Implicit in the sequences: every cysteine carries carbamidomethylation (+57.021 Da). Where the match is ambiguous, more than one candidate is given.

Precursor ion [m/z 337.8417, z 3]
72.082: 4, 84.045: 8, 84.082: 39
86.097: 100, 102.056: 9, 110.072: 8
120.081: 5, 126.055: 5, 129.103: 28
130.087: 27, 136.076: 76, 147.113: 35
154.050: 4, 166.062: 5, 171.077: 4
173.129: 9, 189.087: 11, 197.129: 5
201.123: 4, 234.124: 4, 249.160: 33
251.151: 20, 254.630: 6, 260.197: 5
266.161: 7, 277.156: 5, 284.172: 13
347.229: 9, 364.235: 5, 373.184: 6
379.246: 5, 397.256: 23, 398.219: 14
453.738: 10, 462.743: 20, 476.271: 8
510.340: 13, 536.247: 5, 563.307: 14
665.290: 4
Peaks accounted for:
imm(E-H2O)	84.045
imm(K-NH3)	84.082
imm(L/I)	86.097
imm(E)	102.056
y1-H2O	129.103
y1-NH3	130.087
imm(Y)	136.076
y1	147.113
internal SL-CO	173.129
a2	189.087
internal SL	201.123
y2	260.197
y3	347.229
b3	373.184
y6(2+)	398.219
y7-H2O(2+)	453.738
y7(2+)	462.743
y4	476.271
b4	536.247
b5	665.290
Sequences that fit:
1) SQ[+0.9840]RYESLK (99%)
Elemental formula: C43H70N12O16; Bond coverage: 7 of 7; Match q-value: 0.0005; Observed mass: 1010.503 Da; Order not shown by the fragments: none

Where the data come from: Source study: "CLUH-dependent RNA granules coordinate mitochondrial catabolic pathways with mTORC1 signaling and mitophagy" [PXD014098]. Taxon: Mus musculus. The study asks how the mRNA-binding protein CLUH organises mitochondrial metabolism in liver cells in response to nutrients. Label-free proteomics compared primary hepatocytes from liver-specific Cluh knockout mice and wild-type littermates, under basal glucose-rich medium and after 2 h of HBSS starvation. Peptides were generated by digestion with trypsin. Spectra were recorded on Q Exactive using HCD fragmentation.